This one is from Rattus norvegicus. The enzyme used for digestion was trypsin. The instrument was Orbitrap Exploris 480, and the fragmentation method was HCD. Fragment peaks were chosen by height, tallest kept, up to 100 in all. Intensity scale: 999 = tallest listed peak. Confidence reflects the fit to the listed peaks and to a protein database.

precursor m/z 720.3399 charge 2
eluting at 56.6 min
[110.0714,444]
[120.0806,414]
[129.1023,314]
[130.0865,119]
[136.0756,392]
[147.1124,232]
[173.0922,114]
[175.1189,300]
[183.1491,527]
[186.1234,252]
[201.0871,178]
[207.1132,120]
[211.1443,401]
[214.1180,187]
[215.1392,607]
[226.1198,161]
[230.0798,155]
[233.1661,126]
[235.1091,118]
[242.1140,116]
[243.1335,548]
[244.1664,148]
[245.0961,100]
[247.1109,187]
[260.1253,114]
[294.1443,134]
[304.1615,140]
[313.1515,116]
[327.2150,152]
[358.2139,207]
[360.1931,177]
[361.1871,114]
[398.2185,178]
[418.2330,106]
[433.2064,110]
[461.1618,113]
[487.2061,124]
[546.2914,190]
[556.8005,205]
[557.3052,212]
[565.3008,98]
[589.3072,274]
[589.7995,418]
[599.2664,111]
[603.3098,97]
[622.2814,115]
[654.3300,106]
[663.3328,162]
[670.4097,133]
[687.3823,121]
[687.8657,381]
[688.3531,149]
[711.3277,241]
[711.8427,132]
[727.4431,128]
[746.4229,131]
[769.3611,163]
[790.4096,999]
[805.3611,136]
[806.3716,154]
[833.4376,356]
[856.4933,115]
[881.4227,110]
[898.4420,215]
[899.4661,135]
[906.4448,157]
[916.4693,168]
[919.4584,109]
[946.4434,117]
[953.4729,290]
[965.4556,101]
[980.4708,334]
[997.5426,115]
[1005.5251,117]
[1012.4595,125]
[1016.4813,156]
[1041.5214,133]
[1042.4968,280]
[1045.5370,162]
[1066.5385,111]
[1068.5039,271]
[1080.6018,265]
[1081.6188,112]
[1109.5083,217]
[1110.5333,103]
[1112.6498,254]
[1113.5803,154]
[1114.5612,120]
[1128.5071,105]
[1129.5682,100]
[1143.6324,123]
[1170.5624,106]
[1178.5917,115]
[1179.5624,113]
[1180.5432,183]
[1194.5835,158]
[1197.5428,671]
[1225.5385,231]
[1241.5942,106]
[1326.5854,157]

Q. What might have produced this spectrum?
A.
1. LEEDYPQFSSPK (99%)

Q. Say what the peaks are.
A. 147.1124 y1; 244.1664 y2; 418.2330 y4; 565.3008 y5; 790.4096 y7; 953.4729 y8; 1068.5039 y9; 1197.5428 y10; 599.2664 y10++; 1326.5854 y11; 243.1335 b2; 487.2061 b4; 129.1023 y1-H2O; 130.0865 y1-NH3; 215.1392 a2; 711.3277 p-H2O++; 120.0806 imm F; 136.0756 imm Y

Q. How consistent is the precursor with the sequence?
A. The m/z should be 720.3381 in theory, so the error is +2.5 ppm.

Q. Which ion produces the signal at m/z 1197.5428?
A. m/z 1197.5428 is y10: the last 10 residues (EDYPQFSSPK), charge 1+.

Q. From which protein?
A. Serpin family F member 2 (Serpinf2, A0A8I6AQI7), residues 550 to 561.